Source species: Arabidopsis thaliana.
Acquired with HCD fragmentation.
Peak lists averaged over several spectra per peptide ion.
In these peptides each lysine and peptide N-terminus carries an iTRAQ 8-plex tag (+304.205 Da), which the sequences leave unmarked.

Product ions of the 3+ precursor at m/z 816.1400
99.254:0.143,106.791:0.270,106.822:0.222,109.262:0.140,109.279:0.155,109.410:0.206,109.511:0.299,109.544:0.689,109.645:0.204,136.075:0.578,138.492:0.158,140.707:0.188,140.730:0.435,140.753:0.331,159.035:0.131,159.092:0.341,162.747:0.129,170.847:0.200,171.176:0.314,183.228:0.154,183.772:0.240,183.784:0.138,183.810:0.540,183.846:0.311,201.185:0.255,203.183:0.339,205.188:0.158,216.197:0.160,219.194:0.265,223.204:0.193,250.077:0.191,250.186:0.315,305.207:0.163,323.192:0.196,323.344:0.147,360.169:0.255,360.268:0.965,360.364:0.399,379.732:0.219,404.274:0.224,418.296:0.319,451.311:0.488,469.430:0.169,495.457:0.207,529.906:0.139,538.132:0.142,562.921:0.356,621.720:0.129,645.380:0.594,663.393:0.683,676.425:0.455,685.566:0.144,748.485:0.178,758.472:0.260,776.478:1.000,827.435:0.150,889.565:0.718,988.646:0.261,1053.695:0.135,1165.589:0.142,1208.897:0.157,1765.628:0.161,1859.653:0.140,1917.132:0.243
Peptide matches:
  SALSLLVLLDYYDPQK, highly likely, 90%
Elemental formula: C100[13C]14H184N24[15N]2O32
Monoisotopic mass: 2445.3980 Da
Intensity explained: 30%
Source protein: Fasciclin-like arabinogalactan protein 8 (FLA8, O22126)
Position in protein: 84-99
Taxon: Arabidopsis thaliana
Residues whose order the peaks leave open: S1-S4, L8-D13, P14-Q15
Annotated peaks:
- 136.08: immonium Y
- 305.21: whole tag
- 451.31: y1+
- 645.38: b4-H2O+
- 663.39: b4+
- 676.43: y3+
- 748.49: a5+
- 758.47: b5-H2O+
- 776.48: b5+
- 827.44: y11-NH3++
- 889.57: b6+
- 988.65: b7+